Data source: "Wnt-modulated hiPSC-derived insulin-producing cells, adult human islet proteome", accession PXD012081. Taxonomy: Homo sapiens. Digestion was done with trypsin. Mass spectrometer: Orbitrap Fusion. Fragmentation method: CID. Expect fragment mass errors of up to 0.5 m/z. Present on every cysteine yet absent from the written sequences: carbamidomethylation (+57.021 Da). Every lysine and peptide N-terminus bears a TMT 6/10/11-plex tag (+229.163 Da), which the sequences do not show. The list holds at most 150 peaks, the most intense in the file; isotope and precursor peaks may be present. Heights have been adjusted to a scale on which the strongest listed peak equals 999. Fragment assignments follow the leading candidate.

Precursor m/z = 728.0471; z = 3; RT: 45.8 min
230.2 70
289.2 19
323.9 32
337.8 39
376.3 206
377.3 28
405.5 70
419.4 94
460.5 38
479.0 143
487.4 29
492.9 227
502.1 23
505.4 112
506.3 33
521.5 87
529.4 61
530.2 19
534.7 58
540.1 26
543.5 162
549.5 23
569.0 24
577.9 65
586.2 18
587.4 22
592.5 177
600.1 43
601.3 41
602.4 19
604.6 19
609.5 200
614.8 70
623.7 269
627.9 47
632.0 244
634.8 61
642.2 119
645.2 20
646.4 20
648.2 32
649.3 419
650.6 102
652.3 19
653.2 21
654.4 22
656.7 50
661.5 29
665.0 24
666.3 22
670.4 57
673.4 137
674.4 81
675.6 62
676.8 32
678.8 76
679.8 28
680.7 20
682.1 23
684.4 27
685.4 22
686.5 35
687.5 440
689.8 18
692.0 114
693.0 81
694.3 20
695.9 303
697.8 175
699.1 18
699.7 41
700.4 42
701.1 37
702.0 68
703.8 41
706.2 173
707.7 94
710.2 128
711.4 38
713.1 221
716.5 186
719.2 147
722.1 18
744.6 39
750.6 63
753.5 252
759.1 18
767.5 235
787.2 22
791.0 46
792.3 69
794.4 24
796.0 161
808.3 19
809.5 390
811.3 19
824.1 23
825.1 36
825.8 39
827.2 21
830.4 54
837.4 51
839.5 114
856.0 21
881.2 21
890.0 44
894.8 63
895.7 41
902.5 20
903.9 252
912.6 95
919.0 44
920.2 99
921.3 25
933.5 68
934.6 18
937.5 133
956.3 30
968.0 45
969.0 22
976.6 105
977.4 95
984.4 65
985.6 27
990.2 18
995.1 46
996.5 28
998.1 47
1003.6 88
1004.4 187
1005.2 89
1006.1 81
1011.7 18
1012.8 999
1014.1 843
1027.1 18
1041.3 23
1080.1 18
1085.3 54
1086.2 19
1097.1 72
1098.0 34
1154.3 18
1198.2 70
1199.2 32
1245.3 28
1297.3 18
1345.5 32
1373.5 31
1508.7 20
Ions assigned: 376.3 -> y1, 377.3 -> y1 isotope, 419.4 -> b3^2+, 487.4 -> y2-H2O, 492.9 -> b4^2+, 505.4 -> y2, 506.3 -> y2 isotope, 543.5 -> b5^2+, 549.5 -> y7^2+, 592.5 -> y3, 623.7 -> b6^2+, 649.3 -> y4, 673.4 -> y9^2+, 687.5 -> b7^2+, 767.5 -> b8^2+, 796.0 -> b9^2+, 809.5 -> y5, 839.5 -> b10^2+, 903.9 -> b11^2+, 937.5 -> y6, 1508.7 -> y10
Peptide: SKYFTCQCGSEK
Estimated probability: 0.99
Modifications: only the fixed ones
Chemical formula: C86[13C]12H155N20[15N]3O28S2
Calculated monoisotopic mass: 2181.1167 Da
Error: +1.3 ppm
Cleavages seen: 10 of 11
Source protein: Histone-lysine N-methyltransferase EHMT2 (EHMT2, Q96KQ7)
Species: Homo sapiens
Order not fixed by the main ion series: S1-K2